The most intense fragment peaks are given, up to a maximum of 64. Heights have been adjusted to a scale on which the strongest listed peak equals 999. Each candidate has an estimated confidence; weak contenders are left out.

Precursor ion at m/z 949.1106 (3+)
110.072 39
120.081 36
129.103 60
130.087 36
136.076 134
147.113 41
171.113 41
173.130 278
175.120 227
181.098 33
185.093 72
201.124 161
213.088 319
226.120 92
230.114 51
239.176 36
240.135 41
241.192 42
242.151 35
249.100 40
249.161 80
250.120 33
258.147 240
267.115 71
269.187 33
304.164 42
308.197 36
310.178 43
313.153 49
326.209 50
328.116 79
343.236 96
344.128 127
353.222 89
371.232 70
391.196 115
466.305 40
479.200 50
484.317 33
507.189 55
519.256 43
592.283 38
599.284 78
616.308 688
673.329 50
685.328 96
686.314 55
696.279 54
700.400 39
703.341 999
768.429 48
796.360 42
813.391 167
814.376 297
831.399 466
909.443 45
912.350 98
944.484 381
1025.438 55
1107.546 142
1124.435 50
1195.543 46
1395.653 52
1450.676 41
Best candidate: SLGLLGDEHWATDPDMYLQSPQSER - 99%
Mods: none | Calculated mass: 2844.3025 Da | Precursor mass error: +2.6 ppm | Observed mass: 2844.310 Da
Annotated peaks: 110.072 = imm(H) | 136.076 = imm(Y) | 171.113 = internal LG | 173.130 = a2 | 175.120 = y1 | 185.093 = internal SP | 201.124 = b2 | 213.088 = internal DP | 226.120 = internal PQ | 240.135 = b3-H2O | 242.151 = internal LQ | 258.147 = b3 | 304.164 = y2 | 313.153 = internal QSP | 328.116 = internal DPD | 343.236 = a4 | 344.128 = internal PDM | 353.222 = b4-H2O | 371.232 = b4 | 391.196 = y3 | 466.305 = b5-H2O | 484.317 = b5 | 519.256 = y4 | 599.284 = y5-NH3 | 616.308 = y5 | 685.328 = y6-H2O | 686.314 = y6-NH3 | 703.341 = y6 | 813.391 = y7-H2O | 814.376 = y7-NH3 | 831.399 = y7 | 944.484 = y8 | 1107.546 = y9 | 1395.653 = b13 | 1450.676 = y12

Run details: The sample was obtained from Homo sapiens. Fragmented using HCD.